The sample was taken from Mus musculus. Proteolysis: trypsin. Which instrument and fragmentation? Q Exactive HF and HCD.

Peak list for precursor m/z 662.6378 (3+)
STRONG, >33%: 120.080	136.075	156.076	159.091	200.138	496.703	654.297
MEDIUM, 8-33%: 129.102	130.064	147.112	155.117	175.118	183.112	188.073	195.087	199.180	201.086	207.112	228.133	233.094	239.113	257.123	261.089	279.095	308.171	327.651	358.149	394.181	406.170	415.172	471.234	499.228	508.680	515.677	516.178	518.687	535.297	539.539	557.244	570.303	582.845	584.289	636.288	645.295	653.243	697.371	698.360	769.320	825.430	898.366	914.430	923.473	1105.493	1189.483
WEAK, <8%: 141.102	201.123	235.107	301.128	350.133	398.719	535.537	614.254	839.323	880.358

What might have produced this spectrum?
NILGHYVGSFEDPYHTH, probability 99%

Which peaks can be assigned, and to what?
120.080 [immonium F] | 136.075 [immonium Y] | 156.076 [y1] | 195.087 [internal GH] | 200.138 [a2] | 207.112 [internal SF-CO] | 228.133 [b2] | 235.107 [internal SF] | 239.113 [y2-H2O] | 257.123 [y2] | 301.128 [internal HY] | 308.171 [internal LGH] | 327.651 [y5 2+] | 358.149 [internal GHY] | 394.181 [y3] | 471.234 [internal LGHY] | 499.228 [internal PYHT] | 535.297 [b5] | 557.244 [y4] | 636.288 [y5-H2O] | 654.297 [y5] | 698.360 [b6] | 769.320 [y6] | 880.358 [y7-H2O] | 898.366 [y7] | 923.473 [b9-H2O] | 1189.483 [y10]

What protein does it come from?
Nebulin (Neb, A0A571BF58), residues 424 to 440.

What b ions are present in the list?
b2, b5 and b6.